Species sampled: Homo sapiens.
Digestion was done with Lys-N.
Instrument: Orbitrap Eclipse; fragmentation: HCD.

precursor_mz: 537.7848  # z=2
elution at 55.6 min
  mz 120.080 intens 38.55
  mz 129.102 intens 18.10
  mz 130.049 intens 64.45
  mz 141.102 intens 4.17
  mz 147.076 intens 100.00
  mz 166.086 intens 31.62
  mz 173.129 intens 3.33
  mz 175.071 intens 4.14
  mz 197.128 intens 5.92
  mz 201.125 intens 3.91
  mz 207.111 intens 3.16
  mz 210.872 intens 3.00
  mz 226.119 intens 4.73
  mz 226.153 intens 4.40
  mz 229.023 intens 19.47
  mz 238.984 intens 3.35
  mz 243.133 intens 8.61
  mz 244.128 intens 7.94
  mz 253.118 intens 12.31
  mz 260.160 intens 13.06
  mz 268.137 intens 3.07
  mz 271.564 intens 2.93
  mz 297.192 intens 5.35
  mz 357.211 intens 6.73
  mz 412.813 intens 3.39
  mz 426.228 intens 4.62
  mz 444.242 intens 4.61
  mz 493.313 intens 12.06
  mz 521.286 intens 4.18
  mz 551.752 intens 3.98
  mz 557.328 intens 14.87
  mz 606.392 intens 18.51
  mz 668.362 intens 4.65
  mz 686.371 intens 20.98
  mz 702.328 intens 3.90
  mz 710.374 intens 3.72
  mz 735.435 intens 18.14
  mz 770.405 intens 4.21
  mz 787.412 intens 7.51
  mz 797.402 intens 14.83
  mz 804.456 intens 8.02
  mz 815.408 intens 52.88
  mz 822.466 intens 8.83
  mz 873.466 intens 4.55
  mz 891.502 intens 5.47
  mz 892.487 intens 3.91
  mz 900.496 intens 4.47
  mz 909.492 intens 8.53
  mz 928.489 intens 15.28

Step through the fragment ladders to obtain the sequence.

The precursor ion at m/z 537.7848 carries charge 2+, so its neutral mass is 1073.555 Da.

Reading the b ions from the N-terminus, with a proton (1.007) as the start:
b2 244.128: +243.121 = possibly D + K, or G + W, or R + S
b3 357.211: +113.083 = L/I
b4 444.242: +87.031 = S
b5 557.328: +113.086 = L/I
b6 686.371: +129.043 = E
b7 815.408: +129.037 = E
b8 928.489: +113.081 = L/I
Whole peptide (MH+, less water) minus the last b ion: 128.06 = Q

Combined: [gap 243.121]LSLEELQ. These steps give only the mass of each gap. L stands for leucine or isoleucine, which have the same mass.

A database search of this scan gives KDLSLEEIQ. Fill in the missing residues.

- KD: calculated 243.122, observed 243.121
The peptide's calculated mass is 1073.560 Da.

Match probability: 99%
Annotated peaks:
- 130.049: y1-NH3
- 147.076: y1
- 226.119: b2-H2O
- 243.133: y2-NH3
- 244.128: b2
- 260.160: y2
- 357.211: b3
- 426.228: b4-H2O
- 444.242: b4
- 557.328: b5
- 668.362: b6-H2O
- 686.371: b6
- 787.412: a7
- 797.402: b7-H2O
- 815.408: b7
- 900.496: a8
- 928.489: b8